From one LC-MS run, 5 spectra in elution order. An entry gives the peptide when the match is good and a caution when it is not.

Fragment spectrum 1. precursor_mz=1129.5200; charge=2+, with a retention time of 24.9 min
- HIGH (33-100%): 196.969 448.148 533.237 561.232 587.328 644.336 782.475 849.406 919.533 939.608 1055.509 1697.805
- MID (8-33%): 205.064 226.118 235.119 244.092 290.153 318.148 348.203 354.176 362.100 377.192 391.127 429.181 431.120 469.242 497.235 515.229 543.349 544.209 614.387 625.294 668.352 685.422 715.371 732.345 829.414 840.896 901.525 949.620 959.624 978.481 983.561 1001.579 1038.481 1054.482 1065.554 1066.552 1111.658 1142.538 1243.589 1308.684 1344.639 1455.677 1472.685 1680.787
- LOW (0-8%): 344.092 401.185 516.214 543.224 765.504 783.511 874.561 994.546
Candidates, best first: {"NEM(ox)GIPQQTTSPENAGPQNTK": "confident, 99%"}
Modifications: oxidation on M3 | Share of listed intensity explained: 50% | Precursor neutral mass: 2257.025 Da
Peak assignments: [(205.064, "M(ox)G internal"), (226.118, "PQ internal"), (244.092, "b2"), (318.148, "M(ox)GI internal"), (354.176, "PQQ internal"), (391.127, "b3"), (431.120, "b4-NH3"), (448.148, "b4"), (497.235, "b5-CH4SO"), (533.237, "a5"), (543.224, "b5-H2O"), (544.209, "b5-NH3"), (561.232, "b5"), (644.336, "y6"), (715.371, "y7"), (829.414, "y8"), (840.896, "y16-NH3 2+"), (849.406, "y16 2+"), (1038.481, "y10-NH3"), (1055.509, "y10"), (1142.538, "y11"), (1243.589, "y12"), (1344.639, "y13"), (1455.677, "y14-NH3"), (1472.685, "y14"), (1680.787, "y16-NH3"), (1697.805, "y16")]

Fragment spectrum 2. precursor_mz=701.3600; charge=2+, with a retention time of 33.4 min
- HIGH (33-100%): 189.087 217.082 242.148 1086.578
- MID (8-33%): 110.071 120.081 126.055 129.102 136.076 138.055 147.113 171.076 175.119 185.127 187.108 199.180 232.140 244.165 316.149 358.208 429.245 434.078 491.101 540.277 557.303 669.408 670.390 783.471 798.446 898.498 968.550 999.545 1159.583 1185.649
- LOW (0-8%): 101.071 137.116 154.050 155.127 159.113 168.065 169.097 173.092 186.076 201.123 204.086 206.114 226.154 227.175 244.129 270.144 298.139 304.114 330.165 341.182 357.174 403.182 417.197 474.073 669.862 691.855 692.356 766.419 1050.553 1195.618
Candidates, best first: {"SEVSTDLIQANPK": "probable, 90%"}
Modifications: none | Share of listed intensity explained: 61% | Precursor neutral mass: 1400.705 Da
Peak assignments: [(101.071, "Q immonium"), (129.102, "y1-H2O"), (147.113, "y1"), (159.113, "VS-CO internal"), (169.097, "VS-H2O internal"), (187.108, "VS internal"), (189.087, "a2"), (199.180, "LI-CO internal"), (217.082, "b2"), (226.154, "y2-H2O"), (227.175, "LI internal"), (242.148, "IQ internal"), (244.165, "y2"), (298.139, "b3-H2O"), (304.114, "STD internal"), (316.149, "b3"), (330.165, "TDL internal"), (341.182, "y3-NH3"), (358.208, "y3"), (403.182, "b4"), (417.197, "EVST internal"), (429.245, "y4"), (540.277, "y5-NH3"), (557.303, "y5"), (670.390, "y6"), (692.356, "p-H2O 2+"), (783.471, "y7"), (898.498, "y8"), (999.545, "y9"), (1086.578, "y10"), (1185.649, "y11")]

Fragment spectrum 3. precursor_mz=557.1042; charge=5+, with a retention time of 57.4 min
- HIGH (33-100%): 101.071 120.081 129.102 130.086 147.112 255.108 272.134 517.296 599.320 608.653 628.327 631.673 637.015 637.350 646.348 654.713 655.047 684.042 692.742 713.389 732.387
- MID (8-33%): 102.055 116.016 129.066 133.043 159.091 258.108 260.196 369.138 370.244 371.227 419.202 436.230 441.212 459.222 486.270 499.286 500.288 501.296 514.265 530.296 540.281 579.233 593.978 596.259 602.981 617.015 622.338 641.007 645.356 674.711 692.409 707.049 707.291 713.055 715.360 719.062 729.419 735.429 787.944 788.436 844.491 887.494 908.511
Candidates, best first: {"DRFC(cam)QLLWRPRPPTLLSQEQIK": "confident, 99%"}
Modifications: carbamidomethylation on C4 | Share of listed intensity explained: 59% | Precursor neutral mass: 2780.485 Da
Peak assignments: [(101.071, "Q immonium"), (102.055, "E immonium"), (120.081, "F immonium"), (129.102, "y1-H2O"), (130.086, "y1-NH3"), (133.043, "C(cam) immonium"), (147.112, "y1"), (159.091, "W immonium"), (255.108, "b2-NH3"), (258.108, "QE internal"), (260.196, "y2"), (272.134, "b2"), (370.244, "y3-H2O"), (371.227, "y3-NH3"), (419.202, "b3"), (499.286, "y4-H2O"), (517.296, "y4"), (579.233, "b4"), (608.653, "b14 3+"), (617.015, "y15 3+"), (628.327, "y5-NH3"), (645.356, "y5"), (646.348, "b15 3+"), (654.713, "y16 3+"), (655.047, "y16 3+ M+1"), (684.042, "b16 3+"), (692.409, "y17 3+"), (692.742, "y17 3+ M+1"), (707.291, "b5"), (713.055, "b17 3+"), (713.389, "b17 3+ M+1"), (715.360, "y6-NH3"), (732.387, "y6"), (788.436, "y19 3+")]

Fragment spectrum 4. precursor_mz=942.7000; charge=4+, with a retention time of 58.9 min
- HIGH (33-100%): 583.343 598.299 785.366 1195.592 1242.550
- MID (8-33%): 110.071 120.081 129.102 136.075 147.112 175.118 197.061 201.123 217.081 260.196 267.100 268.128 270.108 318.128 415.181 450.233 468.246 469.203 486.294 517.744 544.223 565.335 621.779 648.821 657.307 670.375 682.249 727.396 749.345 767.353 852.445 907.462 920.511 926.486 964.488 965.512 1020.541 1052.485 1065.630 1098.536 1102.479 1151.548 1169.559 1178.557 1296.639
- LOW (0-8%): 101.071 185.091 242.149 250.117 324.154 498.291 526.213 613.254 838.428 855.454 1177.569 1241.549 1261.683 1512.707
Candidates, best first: {"TDTPPSSVPTSVISTPSTEEIQ(deam)SETPGDAQGSPPELK": "likely, 65%", "TDTPPSSVPTSVISTPSTEEIQSETPGDAQGSPPELK as its M+1 isotope": "unlikely, 25%"}
Precursor neutral mass: 3766.771 Da
Peak assignments, taking the likeliest candidate: [(101.071, "Q immonium"), (129.102, "y1-H2O"), (147.112, "y1"), (185.091, "PS internal"), (201.123, "IS internal"), (217.081, "b2"), (260.196, "y2"), (270.108, "PGD internal"), (318.128, "b3"), (324.154, "PPE internal"), (415.181, "b4"), (468.246, "PPSSV internal"), (469.203, "PGDAQ internal"), (486.294, "y4"), (498.291, "PTSVI internal"), (544.223, "PSTEE internal"), (565.335, "y5-H2O"), (583.343, "y5"), (598.299, "y12 2+"), (648.821, "y13 2+"), (657.307, "PSTEEI internal"), (670.375, "y6"), (727.396, "y7"), (767.353, "b8-H2O"), (785.366, "b8"), (838.428, "y8-NH3"), (855.454, "y8"), (926.486, "y9"), (1052.485, "b11-H2O"), (1098.536, "y11"), (1151.548, "b12-H2O"), (1169.559, "b12"), (1178.557, "y12-NH3"), (1195.592, "y12"), (1296.639, "y13"), (1512.707, "y15")]

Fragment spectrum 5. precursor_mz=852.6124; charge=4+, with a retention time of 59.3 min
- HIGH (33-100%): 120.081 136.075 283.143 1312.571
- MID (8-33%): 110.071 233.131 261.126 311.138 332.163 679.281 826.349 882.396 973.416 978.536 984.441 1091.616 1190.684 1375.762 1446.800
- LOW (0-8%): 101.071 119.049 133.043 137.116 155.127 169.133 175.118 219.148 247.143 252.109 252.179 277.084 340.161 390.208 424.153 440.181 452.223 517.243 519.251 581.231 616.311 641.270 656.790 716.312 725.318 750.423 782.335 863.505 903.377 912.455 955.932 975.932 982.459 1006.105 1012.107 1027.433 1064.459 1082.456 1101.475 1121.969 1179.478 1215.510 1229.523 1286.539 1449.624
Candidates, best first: {"YFEM(ox)IHNVDDC(cam)GFSLNHPNQFFC(cam)ESQR": "confident, 99%"}
Modifications: oxidation on M4, carbamidomethylation on C11 and carbamidomethylation on C23 | Share of listed intensity explained: 74% | Precursor neutral mass: 3406.420 Da
Peak assignments: [(101.071, "Q immonium"), (110.071, "H immonium"), (120.081, "F immonium"), (133.043, "C(cam) immonium"), (136.075, "Y immonium"), (175.118, "y1"), (233.131, "M(ox)I-CO internal"), (252.109, "HN internal"), (261.126, "M(ox)I internal"), (277.084, "EM(ox) internal"), (283.143, "a2"), (311.138, "b2"), (340.161, "PNQ internal"), (390.208, "y3"), (424.153, "FEM(ox) internal"), (440.181, "b3"), (452.223, "SLNH internal"), (519.251, "y4"), (656.790, "y10 2+"), (679.281, "y5"), (716.312, "y11-H2O 2+"), (725.318, "y11 2+"), (782.335, "y12 2+"), (826.349, "y6"), (882.396, "y14 2+"), (903.377, "y22 3+"), (955.932, "y15 2+"), (973.416, "y7"), (975.932, "y16-NH3 2+"), (984.441, "y16 2+"), (1064.459, "y17 2+"), (1101.475, "y8"), (1121.969, "y18 2+"), (1179.478, "y19 2+"), (1215.510, "y9"), (1312.571, "y10"), (1449.624, "y11")]

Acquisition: The origin of the sample is Homo sapiens. Sample details: strain: HEK293; material: cells; extract: total proteome; method: SILAC labelling; fraction: 14. The protease here was trypsin. MS/MS fragmentation: HCD.